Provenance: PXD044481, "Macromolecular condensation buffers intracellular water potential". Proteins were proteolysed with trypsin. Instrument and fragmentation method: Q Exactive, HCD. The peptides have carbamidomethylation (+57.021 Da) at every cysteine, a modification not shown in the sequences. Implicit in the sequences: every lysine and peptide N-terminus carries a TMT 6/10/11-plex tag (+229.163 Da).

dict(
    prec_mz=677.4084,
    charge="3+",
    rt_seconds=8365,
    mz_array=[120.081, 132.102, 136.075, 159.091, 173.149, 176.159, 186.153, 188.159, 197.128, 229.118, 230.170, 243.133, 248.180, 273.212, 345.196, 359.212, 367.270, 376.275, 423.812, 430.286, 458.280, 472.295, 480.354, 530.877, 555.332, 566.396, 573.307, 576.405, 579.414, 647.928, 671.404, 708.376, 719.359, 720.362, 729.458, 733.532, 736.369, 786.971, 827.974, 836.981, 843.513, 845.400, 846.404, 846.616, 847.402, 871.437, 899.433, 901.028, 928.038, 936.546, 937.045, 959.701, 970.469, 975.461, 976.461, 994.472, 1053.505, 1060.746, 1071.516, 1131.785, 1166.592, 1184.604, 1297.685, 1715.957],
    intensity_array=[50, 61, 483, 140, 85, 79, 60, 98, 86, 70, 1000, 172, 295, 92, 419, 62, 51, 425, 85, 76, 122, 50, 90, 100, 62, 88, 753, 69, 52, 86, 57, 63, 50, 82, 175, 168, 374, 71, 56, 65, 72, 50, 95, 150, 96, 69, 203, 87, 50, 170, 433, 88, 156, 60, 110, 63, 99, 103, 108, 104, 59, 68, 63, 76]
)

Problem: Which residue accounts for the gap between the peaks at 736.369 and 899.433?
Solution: The interval measures 163.064 and matches tyrosine (Y), residue mass 163.063.

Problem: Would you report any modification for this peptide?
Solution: The answer is no.

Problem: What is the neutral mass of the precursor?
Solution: Subtract 1.00728 from the m/z and multiply the result by 3: 2029.203 Da.

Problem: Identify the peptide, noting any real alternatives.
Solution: DLDYYATLLKK
How sure: very strong, 99%

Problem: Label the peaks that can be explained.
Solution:
376.275  y(1)+
733.532  y(2)+
367.270  y(2)++
846.616  y(3)+
423.812  y(3)++
959.701  y(4)+
480.354  y(4)++
1060.746  y(5)+
530.877  y(5)++
1131.785  y(6)+
566.396  y(6)++
647.928  y(7)++
729.458  y(8)++
786.971  y(9)++
843.513  y(10)++
345.196  b(1)+
458.280  b(2)+
573.307  b(3)+
736.369  b(4)+
899.433  b(5)+
970.469  b(6)+
1071.516  b(7)+
1184.604  b(8)+
1297.685  b(9)+
827.974  b(10)++
1053.505  b(7)-H2O+
1166.592  b(8)-H2O+
430.286  a(2)+
708.376  a(4)+
871.437  a(5)+
671.404  precursor-H2O+++
229.118  int(LD)
136.075  Imm-Y
230.170  intact tag